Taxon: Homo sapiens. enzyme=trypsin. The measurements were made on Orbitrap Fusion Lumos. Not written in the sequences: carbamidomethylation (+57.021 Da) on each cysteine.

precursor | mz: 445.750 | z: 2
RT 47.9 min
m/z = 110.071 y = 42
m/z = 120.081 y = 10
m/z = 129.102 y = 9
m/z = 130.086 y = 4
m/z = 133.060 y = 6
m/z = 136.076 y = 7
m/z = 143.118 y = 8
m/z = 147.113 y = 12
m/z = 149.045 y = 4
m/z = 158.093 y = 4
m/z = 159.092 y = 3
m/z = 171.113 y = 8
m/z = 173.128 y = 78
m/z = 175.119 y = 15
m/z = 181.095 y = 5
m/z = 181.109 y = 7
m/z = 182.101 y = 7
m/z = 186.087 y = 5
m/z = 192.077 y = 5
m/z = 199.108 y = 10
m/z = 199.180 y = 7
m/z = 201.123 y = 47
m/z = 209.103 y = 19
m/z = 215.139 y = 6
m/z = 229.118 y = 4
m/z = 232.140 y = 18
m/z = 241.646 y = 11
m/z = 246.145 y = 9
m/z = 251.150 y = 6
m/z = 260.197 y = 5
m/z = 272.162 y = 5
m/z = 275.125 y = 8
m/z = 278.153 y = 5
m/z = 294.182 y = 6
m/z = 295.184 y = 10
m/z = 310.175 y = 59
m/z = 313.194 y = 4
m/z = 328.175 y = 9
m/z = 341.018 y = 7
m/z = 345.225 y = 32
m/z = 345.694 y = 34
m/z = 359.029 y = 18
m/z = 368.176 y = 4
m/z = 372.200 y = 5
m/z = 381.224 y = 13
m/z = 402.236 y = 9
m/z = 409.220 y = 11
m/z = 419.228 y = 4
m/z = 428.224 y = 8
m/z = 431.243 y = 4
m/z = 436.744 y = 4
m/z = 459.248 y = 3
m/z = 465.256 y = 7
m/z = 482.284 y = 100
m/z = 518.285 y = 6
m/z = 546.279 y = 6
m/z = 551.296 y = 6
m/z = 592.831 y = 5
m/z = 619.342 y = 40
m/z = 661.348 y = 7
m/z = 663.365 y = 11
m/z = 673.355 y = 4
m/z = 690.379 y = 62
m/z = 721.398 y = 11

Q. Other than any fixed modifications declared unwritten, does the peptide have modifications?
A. No, nothing to report.

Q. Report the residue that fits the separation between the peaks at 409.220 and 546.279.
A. Difference 137.059, in line with histidine (H) (residue mass 137.059).

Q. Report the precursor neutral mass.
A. 889.485 Da = 2 × (m/z − 1.00728).

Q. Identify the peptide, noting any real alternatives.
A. SLAHHLGR
Probability correct: 99%

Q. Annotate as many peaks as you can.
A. 110.071 -> immonium H | 143.118 -> int. LG-CO | 158.093 -> y1-NH3 | 171.113 -> int. LG | 173.128 -> a2 | 175.119 -> y1 | 181.109 -> int. AH-CO | 201.123 -> b2 | 209.103 -> int. AH | 232.140 -> y2 | 241.646 -> y4++ | 251.150 -> int. HL | 272.162 -> b3 | 275.125 -> int. HH | 310.175 -> y5++ | 345.225 -> y3 | 345.694 -> y6++ | 381.224 -> a4 | 402.236 -> y7++ | 409.220 -> b4 | 436.744 -> p-H2O++ | 459.248 -> int. LAHH | 465.256 -> y4-NH3 | 482.284 -> y4 | 518.285 -> a5 | 546.279 -> b5 | 619.342 -> y5 | 673.355 -> y6-NH3 | 690.379 -> y6

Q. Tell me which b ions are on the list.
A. b2, b3, b4 and b5.

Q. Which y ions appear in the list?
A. y1, y2, y3, y4, y5, y6 and y7.

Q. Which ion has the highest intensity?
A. mz=482.284; ion=y4; description=the last 4 residues (HLGR), charge 1+